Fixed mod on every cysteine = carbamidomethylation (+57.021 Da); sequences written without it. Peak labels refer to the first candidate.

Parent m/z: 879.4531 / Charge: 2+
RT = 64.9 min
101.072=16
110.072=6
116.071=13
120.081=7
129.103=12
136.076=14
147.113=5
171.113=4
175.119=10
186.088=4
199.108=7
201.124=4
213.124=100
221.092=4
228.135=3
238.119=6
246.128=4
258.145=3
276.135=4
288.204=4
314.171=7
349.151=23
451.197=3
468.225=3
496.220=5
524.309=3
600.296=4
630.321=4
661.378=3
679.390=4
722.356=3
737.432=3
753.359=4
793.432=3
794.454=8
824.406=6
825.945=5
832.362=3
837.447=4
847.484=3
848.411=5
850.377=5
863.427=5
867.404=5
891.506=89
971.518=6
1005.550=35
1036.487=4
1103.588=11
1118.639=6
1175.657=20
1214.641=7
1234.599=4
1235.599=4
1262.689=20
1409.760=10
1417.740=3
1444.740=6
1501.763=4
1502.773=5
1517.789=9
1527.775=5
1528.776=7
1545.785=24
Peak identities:
Imm-Q	101.072
y1	116.071
Imm-F	120.081
Imm-Y	136.076
int GL	171.113
int GQ	186.088
int TP	199.108
y2	213.124
b2	221.092
int LN	228.135
int SGL	258.145
int QF	276.135
y3	314.171
b3	349.151
a4	468.225
b4	496.220
y5	524.309
y7	737.432
b7	753.359
y8	794.454
b8-NH3	850.377
b8	867.404
y9	891.506
y10	1005.550
y11	1118.639
y12	1175.657
b12	1234.599
b12 isotope	1235.599
y13	1262.689
y14	1409.760
b14	1444.740
a15	1517.789
b15-H2O	1527.775
b15-H2O isotope	1528.776
b15	1545.785
Sequence: YGQFSGLNPGGRPITPP
How sure: secure
Not ruled out: none close
Modifications: none | Elemental formula: C80H120N22O23 | Matched intensity: 77% | Bond coverage: 13 of 16 | Species: Homo sapiens | Stretches of unproven order: Y1-G2, G11-R12, P13-I14

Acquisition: This one is from Homo sapiens. Sample details: material: bladder tissue; method: LC-MS/MS, Q Exactive HF. The peptide ions were fragmented by HCD.